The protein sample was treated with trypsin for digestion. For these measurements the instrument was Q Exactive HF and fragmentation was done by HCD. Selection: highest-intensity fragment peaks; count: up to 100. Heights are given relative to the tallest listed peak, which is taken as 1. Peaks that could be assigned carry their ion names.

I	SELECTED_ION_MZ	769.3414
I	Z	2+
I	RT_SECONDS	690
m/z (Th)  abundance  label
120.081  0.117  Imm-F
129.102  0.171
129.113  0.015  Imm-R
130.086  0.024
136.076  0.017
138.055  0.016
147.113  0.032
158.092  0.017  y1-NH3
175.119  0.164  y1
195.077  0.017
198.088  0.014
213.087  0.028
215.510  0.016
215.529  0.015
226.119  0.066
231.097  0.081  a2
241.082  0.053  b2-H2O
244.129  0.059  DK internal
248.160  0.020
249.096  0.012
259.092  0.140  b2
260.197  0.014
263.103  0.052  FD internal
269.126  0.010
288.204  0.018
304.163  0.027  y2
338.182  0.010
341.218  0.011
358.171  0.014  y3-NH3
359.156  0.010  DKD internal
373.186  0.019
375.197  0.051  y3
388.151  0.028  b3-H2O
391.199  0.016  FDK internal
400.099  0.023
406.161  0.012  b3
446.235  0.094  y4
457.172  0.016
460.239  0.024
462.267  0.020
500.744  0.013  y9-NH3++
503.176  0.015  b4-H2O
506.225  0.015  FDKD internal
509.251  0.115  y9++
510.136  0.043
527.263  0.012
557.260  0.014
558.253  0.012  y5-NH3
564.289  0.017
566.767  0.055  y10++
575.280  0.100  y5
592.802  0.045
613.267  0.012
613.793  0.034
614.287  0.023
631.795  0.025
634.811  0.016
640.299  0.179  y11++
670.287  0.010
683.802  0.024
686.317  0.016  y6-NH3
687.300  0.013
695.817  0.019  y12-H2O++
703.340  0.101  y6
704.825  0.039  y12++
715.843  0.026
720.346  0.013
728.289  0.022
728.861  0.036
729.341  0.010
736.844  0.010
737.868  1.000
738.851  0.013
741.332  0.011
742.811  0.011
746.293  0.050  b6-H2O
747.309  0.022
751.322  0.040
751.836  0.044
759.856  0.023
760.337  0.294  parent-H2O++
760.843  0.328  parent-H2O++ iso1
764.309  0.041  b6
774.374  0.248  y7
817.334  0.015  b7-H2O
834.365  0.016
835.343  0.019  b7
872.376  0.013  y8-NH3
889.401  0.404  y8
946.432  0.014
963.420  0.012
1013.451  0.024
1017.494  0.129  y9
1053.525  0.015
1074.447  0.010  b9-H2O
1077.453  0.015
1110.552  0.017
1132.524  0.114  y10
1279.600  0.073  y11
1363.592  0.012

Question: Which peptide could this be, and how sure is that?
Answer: EEFDKDAQEAAER, confident